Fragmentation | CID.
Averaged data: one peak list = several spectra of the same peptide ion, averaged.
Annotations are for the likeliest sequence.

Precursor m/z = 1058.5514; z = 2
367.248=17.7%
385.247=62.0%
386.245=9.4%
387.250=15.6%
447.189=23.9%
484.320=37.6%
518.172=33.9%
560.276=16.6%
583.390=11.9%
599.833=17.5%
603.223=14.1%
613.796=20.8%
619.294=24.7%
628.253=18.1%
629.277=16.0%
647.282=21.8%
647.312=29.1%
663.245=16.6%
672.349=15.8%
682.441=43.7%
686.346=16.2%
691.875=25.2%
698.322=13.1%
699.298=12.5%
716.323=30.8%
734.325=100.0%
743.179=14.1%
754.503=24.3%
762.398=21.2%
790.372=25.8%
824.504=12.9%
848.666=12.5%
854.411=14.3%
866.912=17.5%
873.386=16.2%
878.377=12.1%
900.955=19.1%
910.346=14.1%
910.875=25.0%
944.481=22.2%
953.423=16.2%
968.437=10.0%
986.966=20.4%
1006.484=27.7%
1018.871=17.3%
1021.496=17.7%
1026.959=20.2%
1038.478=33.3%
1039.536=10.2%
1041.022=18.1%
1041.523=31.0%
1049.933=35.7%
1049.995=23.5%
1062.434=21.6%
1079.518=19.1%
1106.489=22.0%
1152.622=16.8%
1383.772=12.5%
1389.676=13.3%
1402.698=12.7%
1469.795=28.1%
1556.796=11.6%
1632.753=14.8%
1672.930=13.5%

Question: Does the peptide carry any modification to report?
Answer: Yes. Modification entry: oxidation on M4.

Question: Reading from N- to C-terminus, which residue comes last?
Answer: Arginine, R.

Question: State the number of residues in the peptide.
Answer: 21 amino acid residues.

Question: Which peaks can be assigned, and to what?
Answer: 385.247 = y3 | 386.245 = y3 13C | 447.189 = b4 | 484.320 = y4 | 560.276 = b5 | 583.390 = y5 | 599.833 = y12++ | 619.294 = a6 | 629.277 = b6-H2O | 647.312 = b6 | 682.441 = y6 | 691.875 = y14++ | 716.323 = b7-H2O | 734.325 = b7 | 824.504 = y8 | 854.411 = b9-CH4SO | 944.481 = y19++ | 1049.995 = precursor-NH3++ | 1106.489 = b11 | 1469.795 = y15 | 1556.796 = y16 | 1632.753 = b17

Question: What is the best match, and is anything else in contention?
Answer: VEAM(+15.99)LSSPSSTGEAAVVVPLR [confident]

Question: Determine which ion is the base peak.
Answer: The peak at m/z 734.325 belongs to b7, i.e. the first 7 residues (VEAMLSS), charge 1+.

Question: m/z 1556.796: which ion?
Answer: That peak, m/z 1556.796, is y16: the last 16 residues (SSPSSTGEAAVVVPLR), charge 1+.

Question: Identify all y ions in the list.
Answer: y3, y4, y5, y6, y8, y12, y14, y15, y16 and y19.